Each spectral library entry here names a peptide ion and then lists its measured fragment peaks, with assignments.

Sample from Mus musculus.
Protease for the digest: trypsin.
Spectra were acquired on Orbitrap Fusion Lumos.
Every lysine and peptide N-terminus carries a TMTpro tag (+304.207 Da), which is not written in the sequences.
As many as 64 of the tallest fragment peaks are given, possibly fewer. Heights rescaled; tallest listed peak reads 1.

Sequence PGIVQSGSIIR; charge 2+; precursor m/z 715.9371
[110.071,0.020]
[158.092,0.034] (y(1)-NH3)
[173.149,0.021]
[175.119,0.314] (y(1))
[178.304,0.027]
[228.134,0.027]
[230.170,0.207]
[232.177,0.030]
[233.180,0.066]
[271.176,0.075] (y(2)-NH3)
[288.203,0.053] (y(2))
[305.214,0.211] (tag ion)
[323.224,0.035]
[336.224,0.035]
[388.288,0.023]
[390.304,0.027]
[401.285,0.026] (y(3))
[418.298,0.031]
[443.770,0.020]
[451.320,0.044]
[459.288,0.145] (b(2))
[488.281,0.019]
[488.321,0.019] (y(4))
[544.377,0.085] (a(3))
[545.339,0.052] (y(5))
[572.372,0.241] (b(3))
[615.346,0.019] (y(6)-NH3)
[632.372,0.079] (y(6))
[643.446,0.020] (a(4))
[671.440,0.199] (b(4))
[683.911,0.018]
[726.384,0.021]
[743.405,0.030] (y(7)-NH3)
[760.431,0.119] (y(7))
[799.497,0.078] (b(5))
[859.498,0.217] (y(8))
[886.530,0.021] (b(6))
[925.542,0.020] (b(7)-H2O)
[943.550,0.033] (b(7))
[972.583,0.051] (y(9))
[974.524,0.030]
[1002.586,0.022]
[1012.574,0.067] (b(8)-H2O)
[1029.606,0.097] (y(10))
[1087.608,0.051]
[1101.629,0.023]
[1109.634,0.020]
[1125.663,0.024] (b(9)-H2O)
[1126.656,0.234]
[1143.662,0.047] (b(9))
[1181.673,0.020]
[1183.681,0.060]
[1198.692,0.070]
[1201.702,0.175]
[1239.711,0.020]
[1243.719,0.020]
[1252.710,0.081]
[1256.724,0.128]
[1269.728,0.437]
[1270.728,1.000]
[1273.737,0.778]
[1274.925,0.021]
[1298.721,0.036]
[1412.853,0.050]
Est. probability: 0.99

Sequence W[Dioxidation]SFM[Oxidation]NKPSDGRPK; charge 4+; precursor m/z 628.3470
[120.082,0.034] (immonium F)
[197.103,0.052]
[214.130,0.042]
[230.170,0.173]
[232.177,0.037]
[233.180,0.077]
[305.214,0.191] (tag ion)
[322.241,0.129]
[329.194,0.029]
[348.257,0.067]
[376.287,0.030]
[380.750,0.032]
[388.288,0.138]
[438.765,0.029] (y(5)^2)
[451.320,0.154] (y(1))
[495.289,0.038] (a(1))
[522.357,0.066]
[523.284,0.084] (b(1))
[548.373,0.422] (y(2))
[582.317,0.041] (a(2))
[596.900,0.055]
[600.359,0.052]
[610.318,0.085] (b(2))
[611.886,0.051]
[722.474,0.030]
[729.390,0.203] (a(3))
[757.075,0.033]
[761.496,1.000] (y(4))
[762.415,0.120]
[783.747,0.030]
[840.421,0.031] (b(4)-CH4SO)
[875.442,0.051] (b(9)^2)
[900.464,0.069]
[954.465,0.041] (b(5)-CH4SO)
[971.488,0.035]
[1043.577,0.035] (y(7)-NH3)
[1058.593,0.061]
[1060.600,0.154] (y(7))
[1114.619,0.039]
[1223.688,0.400]
[1255.789,0.094]
[1386.766,0.102] (b(6)-CH4SO)
[1450.770,0.041] (b(6))
[1525.743,0.039]
[1546.922,0.043]
[1603.943,0.070]
[1685.878,0.193] (b(9)-CH4SO)
[1723.897,0.114]
[1727.946,0.073]
[1750.880,0.120]
[1883.034,0.188] (y(11)-H2O)
[1899.002,0.031] (b(11)-CH4SO)
[2054.054,0.040]
[2108.078,0.053]
[2124.097,0.073]
[2125.127,0.031]
[2180.103,0.038]
[2215.193,0.044]
[2270.170,0.111]
[2286.231,0.383]
[2333.208,0.033]
[2350.229,0.174]
[2429.354,0.034]
[2447.372,0.962]
Est. probability: 0.90